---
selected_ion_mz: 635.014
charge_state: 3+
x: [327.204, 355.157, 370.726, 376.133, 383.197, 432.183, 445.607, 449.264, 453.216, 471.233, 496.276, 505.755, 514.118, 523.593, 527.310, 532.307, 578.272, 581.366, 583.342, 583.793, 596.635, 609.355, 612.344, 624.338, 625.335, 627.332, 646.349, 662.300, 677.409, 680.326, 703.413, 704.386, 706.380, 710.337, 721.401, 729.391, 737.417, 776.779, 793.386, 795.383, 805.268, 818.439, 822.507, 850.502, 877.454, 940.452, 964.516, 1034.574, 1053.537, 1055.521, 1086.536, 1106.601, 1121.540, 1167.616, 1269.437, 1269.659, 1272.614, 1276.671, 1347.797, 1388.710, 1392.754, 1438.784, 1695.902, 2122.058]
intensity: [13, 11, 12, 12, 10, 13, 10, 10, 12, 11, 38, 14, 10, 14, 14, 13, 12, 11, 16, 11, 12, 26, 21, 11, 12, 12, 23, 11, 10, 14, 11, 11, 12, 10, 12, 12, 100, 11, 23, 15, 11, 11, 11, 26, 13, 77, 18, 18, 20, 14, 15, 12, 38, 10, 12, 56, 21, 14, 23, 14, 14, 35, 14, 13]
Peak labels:
- y5, 532.307
- y6 +N, 646.349
- y7 +M[Oxidation], 793.386
- y8 +F, 940.452
- y9 +L, 1053.537
- y12^2 +LQI, 704.386
- b5, 496.276
- b6 +L, 609.355
- b7 +Q, 737.417
- b8 +I, 850.502
- y7-CH4SO, 729.391
- y11-H2O, 1276.671
- a6, 581.366
- a8, 822.507
Best candidate: IDGPLLQILFM[Oxidation]NNAISK (0.99)
Modified residues: oxidation on M11
Molecular formula: C86H143N21O25S
Bond coverage: 8 of 16
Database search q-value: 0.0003
Source protein: Zinc finger CCHC domain-containing protein 8 (Zcchc8, Q9CYA6)
Precursor neutral mass: 1902.020 Da
Order taken from the database: I1-L5, N13-K17

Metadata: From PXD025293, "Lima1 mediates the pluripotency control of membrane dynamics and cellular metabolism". This sample is of Mus musculus origin. Sample conditions: treatment: proximity-dependent biotinylation of Lima1 interactors; extract: anti-biotin antibody enrichment of biotinylated peptides. The peptides result from digestion with trypsin. Acquisition was done on timsTOF Pro. Charge deconvolution was applied to those fragments whose charge was readable.